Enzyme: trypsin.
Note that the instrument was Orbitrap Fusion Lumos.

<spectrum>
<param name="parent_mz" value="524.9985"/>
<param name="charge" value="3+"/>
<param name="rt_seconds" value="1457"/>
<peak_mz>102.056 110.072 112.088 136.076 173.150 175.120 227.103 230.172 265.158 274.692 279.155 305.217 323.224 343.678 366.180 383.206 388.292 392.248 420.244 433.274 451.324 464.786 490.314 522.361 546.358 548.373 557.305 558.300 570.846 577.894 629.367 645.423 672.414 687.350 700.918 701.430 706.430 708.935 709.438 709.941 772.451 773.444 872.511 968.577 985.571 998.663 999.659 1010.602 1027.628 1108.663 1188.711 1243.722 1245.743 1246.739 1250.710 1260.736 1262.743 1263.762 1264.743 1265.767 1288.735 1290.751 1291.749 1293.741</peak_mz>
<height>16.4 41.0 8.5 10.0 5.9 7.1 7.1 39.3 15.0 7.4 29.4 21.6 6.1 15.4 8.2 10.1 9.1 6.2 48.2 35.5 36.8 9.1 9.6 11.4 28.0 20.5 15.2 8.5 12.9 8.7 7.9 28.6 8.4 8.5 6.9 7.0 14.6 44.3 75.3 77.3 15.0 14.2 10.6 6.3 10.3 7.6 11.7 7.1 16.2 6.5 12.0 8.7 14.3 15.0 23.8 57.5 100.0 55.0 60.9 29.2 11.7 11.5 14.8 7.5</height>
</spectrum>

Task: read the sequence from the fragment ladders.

A neutral mass of 1571.974 Da follows from the precursor at m/z 524.9985 with charge 3+.

y ions, from the C-terminus, starting at water plus a proton (19.018):
y1 451.324: +432.306 = K(+304.21)
y2 548.373: +97.049 = P
y3 645.423: +97.050 = P
y? 1027.628: +382.205 = a gap of unknown composition
Subtract the last y ion from the whole peptide (MH+): 545.35 = a gap that fits L/I + Q, after taking off the terminal +304.21 (order open)

For the b series, read from the N-terminus and start from a proton (1.007):
b1 433.274: +432.267 = Q with the terminal +304.21
b2 546.358: +113.084 = L/I
b4 772.451: +226.093 = a gap that fits E + P (order open)

Across the two ladders, b 772.451 to the complement of y 645.423: 156.11 = R

Putting the steps together: (tmtpro)-QL<gap 226.093>RPPK(tmtpro). This is not a full sequence. L = Leu or Ile.

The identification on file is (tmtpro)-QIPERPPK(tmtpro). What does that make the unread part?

- PE: calculated 226.095, observed 226.093
Total: 1571.964 Da calculated, 1571.974 Da from the precursor.

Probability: 99%
Peak labels: 102.056 -> immonium E; 112.088 -> immonium R-NH3; 274.692 -> y2²⁺; 305.217 -> intact tag; 433.274 -> b1; 451.324 -> y1; 464.786 -> b5²⁺; 546.358 -> b2; 548.373 -> y2; 570.846 -> y7²⁺; 645.423 -> y3; 772.451 -> b4; 1010.602 -> y6-NH3; 1027.628 -> y6